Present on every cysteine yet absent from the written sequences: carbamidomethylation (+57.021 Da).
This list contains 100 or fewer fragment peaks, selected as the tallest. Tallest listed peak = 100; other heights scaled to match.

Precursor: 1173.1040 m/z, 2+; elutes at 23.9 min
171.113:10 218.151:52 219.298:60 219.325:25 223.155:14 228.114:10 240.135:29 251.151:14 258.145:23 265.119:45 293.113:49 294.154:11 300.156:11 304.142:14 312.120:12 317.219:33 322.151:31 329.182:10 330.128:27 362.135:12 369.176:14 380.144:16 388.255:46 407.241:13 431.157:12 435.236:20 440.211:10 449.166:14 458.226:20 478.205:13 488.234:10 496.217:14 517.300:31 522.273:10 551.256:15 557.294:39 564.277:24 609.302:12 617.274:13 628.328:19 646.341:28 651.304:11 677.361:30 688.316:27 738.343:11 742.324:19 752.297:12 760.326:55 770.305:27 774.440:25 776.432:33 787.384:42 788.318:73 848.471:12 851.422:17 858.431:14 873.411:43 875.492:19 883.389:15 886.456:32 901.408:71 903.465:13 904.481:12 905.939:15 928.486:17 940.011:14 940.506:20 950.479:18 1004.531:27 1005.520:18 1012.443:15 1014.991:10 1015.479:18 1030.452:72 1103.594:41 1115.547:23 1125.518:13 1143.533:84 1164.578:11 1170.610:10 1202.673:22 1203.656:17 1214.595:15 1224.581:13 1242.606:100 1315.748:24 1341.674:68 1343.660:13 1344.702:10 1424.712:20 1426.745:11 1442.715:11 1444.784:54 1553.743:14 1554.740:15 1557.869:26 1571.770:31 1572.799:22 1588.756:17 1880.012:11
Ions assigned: {"171.113": "int(AV)", "218.151": "y(2)+", "223.155": "int(HI-CO)", "240.135": "int(EK-H2O)", "251.151": "int(HI)", "258.145": "int(EK)", "265.119": "a(2)+", "293.113": "b(2)+", "300.156": "int(EAV)", "304.142": "int(PSH-H2O)", "312.120": "int(EEA-H2O)", "317.219": "y(3)+", "322.151": "int(PSH)", "330.128": "int(EEA)", "362.135": "b(3)-H2O+", "380.144": "b(3)+", "388.255": "y(4)+", "435.236": "int(PSHI)", "449.166": "b(4)-H2O+", "458.226": "int(KEEA)", "488.234": "int(TEKE)", "517.300": "y(5)+", "564.277": "int(PSHIE)", "628.328": "y(6)-H2O+", "646.341": "y(6)+", "677.361": "int(PSHIEL)", "760.326": "a(7)+", "770.305": "b(7)-H2O+", "774.440": "y(7)+", "788.318": "b(7)+", "873.411": "a(8)+", "883.389": "b(8)-H2O+", "886.456": "y(8)-NH3+", "901.408": "b(8)+", "903.465": "y(8)+", "905.939": "b(16)-H2O++", "940.011": "y(17)++", "940.506": "y(17)++ isotope", "1004.531": "y(9)+", "1012.443": "b(9)-H2O+", "1014.991": "b(18)++", "1030.452": "b(9)+", "1103.594": "y(10)+", "1125.518": "b(10)-H2O+", "1143.533": "b(10)+", "1164.578": "prec-NH3++", "1202.673": "y(11)+", "1224.581": "b(11)-H2O+", "1242.606": "b(11)+", "1315.748": "y(12)+", "1341.674": "b(12)+", "1424.712": "b(13)-H2O+", "1442.715": "b(13)+", "1444.784": "y(13)+", "1553.743": "b(14)-H2O+", "1554.740": "b(14)-H2O+ isotope", "1557.869": "y(14)+", "1571.770": "b(14)+"}
Matches:
1. YESSPSHIELVVTEKEEAVAK (0.99)
PTMs: none
Calculated monoisotopic mass: 2344.1798 Da
Matched intensity: 70%
Bonds covered: 16 of 20
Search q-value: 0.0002

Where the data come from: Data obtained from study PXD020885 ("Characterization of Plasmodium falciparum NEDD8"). The sample under study is from Saccharomyces cerevisiae. Protease used: trypsin. These are HCD spectra acquired on Q Exactive HF.